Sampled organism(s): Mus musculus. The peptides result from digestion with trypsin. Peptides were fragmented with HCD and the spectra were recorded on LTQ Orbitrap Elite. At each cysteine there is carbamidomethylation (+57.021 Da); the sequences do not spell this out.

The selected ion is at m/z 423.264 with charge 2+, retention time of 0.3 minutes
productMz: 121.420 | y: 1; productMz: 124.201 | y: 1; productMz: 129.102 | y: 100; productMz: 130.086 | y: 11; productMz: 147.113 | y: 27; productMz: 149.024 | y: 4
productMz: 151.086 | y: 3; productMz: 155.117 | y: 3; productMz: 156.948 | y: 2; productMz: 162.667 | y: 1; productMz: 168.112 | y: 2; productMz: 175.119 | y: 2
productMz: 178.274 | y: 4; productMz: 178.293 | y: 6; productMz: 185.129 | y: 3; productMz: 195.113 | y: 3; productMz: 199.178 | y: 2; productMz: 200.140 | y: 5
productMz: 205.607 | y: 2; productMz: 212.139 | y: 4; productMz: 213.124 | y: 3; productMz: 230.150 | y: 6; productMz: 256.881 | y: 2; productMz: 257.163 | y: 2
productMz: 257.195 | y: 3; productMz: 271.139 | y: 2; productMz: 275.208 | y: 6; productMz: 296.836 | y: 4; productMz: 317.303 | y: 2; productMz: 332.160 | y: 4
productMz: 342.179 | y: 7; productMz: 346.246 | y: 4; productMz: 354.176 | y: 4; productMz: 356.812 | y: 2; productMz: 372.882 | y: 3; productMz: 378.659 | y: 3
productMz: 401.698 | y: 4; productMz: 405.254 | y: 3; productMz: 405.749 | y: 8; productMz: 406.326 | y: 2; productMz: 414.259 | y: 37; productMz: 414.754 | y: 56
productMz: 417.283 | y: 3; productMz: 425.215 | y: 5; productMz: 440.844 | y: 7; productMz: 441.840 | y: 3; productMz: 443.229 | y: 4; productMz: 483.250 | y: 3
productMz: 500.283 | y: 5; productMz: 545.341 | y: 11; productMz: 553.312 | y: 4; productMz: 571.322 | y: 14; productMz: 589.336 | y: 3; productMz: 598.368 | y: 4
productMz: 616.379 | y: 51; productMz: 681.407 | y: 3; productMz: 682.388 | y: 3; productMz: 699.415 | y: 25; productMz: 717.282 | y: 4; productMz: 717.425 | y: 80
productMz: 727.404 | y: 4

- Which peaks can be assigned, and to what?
  - y_1 +K, 147.113
- y_2 +K, 275.208
- y_3 +A, 346.246
- y_4 +A, 417.283
- y_6 +GA, 545.341
- y_7 +A, 616.379
- y_8 +T, 717.425
- b_2 +KT, 230.150
- b_6, 500.283
- b_7 +A, 571.322
- b_8 +K, 699.415
- y_1-H2O, 129.102
- y_1-NH3, 130.086
- b_2-H2O, 212.139
- b_2-NH3, 213.124
- b_7-H2O, 553.312
- b_8-H2O, 681.407
- b_8-NH3, 682.388
- precursor-H2O++, 414.259
- precursor-NH3++, 414.754
- internal AK, 200.140
- internal AGAA, 271.139

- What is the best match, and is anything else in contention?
  KTAGAAAKK
P(correct): 0.99

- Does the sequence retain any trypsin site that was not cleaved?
  Uncut after K1 and K8; total 2.

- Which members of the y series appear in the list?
  y1, y2, y3, y4, y6, y7 and y8.